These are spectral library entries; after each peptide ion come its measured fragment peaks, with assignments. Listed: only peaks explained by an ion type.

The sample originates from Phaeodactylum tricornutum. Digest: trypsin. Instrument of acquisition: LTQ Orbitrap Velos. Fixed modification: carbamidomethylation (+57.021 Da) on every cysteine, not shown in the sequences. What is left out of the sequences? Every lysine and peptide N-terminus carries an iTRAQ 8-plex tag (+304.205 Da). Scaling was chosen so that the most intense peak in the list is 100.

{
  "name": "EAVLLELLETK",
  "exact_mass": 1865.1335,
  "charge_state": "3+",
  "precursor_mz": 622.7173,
  "ms2": [[959.569,100,"b6"],[717.442,91,"b4"],[451.316,66,"y1"],[552.364,65,"y2"],[681.405,64,"y3"],[604.358,62,"b3"],[830.527,40,"b5"],[794.489,30,"y4"],[243.134,29,"internal LE"],[1072.653,27,"b7"],[505.288,22,"b2"],[663.396,19,"y3-H2O"],[102.055,17,"immonium E"],[305.210,15,"cleaved tag"],[215.139,11,"internal LE-CO"],[434.253,10,"b1"],[356.217,10,"internal LLE"],[199.181,10,"internal LL-CO"],[227.175,9,"internal LL"],[907.576,8,"y5"],[576.361,6,"a3"],[1036.620,6,"y6"],[776.478,5,"y4-H2O"],[689.449,3,"a4"],[1185.740,3,"b8"]]
}
Assignment confidence: confident

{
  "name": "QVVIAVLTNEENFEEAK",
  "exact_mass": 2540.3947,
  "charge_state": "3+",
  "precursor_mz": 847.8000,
  "ms2": [[914.595,100,"b6"],[780.435,87,"y4"],[451.314,81,"y1"],[1027.676,77,"b7"],[522.351,66,"y2"],[1041.544,57,"y6"],[815.524,53,"b5"],[651.394,52,"y3"],[927.502,50,"y5"],[744.490,38,"b4"],[1170.583,30,"y7"],[1128.727,29,"b8"],[631.404,28,"b3"],[1514.726,24,"y10"],[841.794,21,"p-H2O^3"],[1299.625,18,"y8"],[1413.689,13,"y9"],[532.336,11,"b2"],[762.418,10,"y4-H2O"],[1500.839,10,"b11"],[345.140,9,"internal TNE"]]
}
Assignment confidence: confident

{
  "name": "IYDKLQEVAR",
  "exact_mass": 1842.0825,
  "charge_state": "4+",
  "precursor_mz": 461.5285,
  "ms2": [[564.844,100,"b4^2"],[602.325,56,"y5"],[418.294,56,"b1"],[474.267,47,"y4"],[305.210,34,"cleaved tag"],[136.076,30,"immonium Y"],[713.405,28,"y9^2"],[585.300,20,"y5-NH3"],[696.383,19,"b3"],[621.385,17,"b5^2"],[715.411,16,"y6"],[345.224,16,"y3"],[631.870,16,"y8^2"],[175.119,15,"y1"],[279.098,15,"internal YD"],[574.357,12,"y7^2"],[711.395,8,"internal YDK"],[581.360,7,"b2"],[292.661,6,"y5-H2O^2"],[102.055,6,"immonium E"],[246.156,6,"y2"],[101.071,5,"immonium Q"],[824.480,5,"internal YDKL"],[242.150,5,"internal LQ"],[584.317,4,"y5-H2O"],[301.666,3,"y5^2"]]
}
Assignment confidence: confident

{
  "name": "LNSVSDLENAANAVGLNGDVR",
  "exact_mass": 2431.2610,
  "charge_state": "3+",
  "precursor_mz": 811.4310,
  "ms2": [[730.382,100,"y7"],[920.496,75,"b6"],[829.454,61,"y8"],[274.187,60,"y2"],[1014.528,59,"y10"],[1085.570,37,"y11"],[718.438,34,"b4"],[1162.622,33,"b8"],[418.294,32,"b1"],[305.210,29,"cleaved tag"],[175.119,29,"y1"],[1033.581,26,"b7"],[900.491,22,"y9"],[560.275,21,"y5"],[186.087,20,"internal NA"],[805.468,18,"b5"],[102.055,15,"immonium E"],[1276.653,14,"b9"],[532.335,13,"b2"],[619.365,12,"b3"],[1347.726,11,"b10"]]
}
Assignment confidence: confident

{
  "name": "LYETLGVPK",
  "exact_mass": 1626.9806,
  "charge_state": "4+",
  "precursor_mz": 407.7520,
  "ms2": [[274.688,100,"y2^2"],[548.367,42,"y2"],[451.315,37,"y1"],[418.295,31,"b1"],[136.076,26,"immonium Y"],[793.436,17,"b4-H2O"],[811.448,17,"b4"],[305.210,15,"cleaved tag"],[581.357,14,"b2"],[981.550,13,"b6"],[710.397,13,"b3"],[272.160,5,"internal TLG"],[102.055,4,"immonium E"],[963.547,4,"b6-H2O"]]
}
Assignment confidence: confident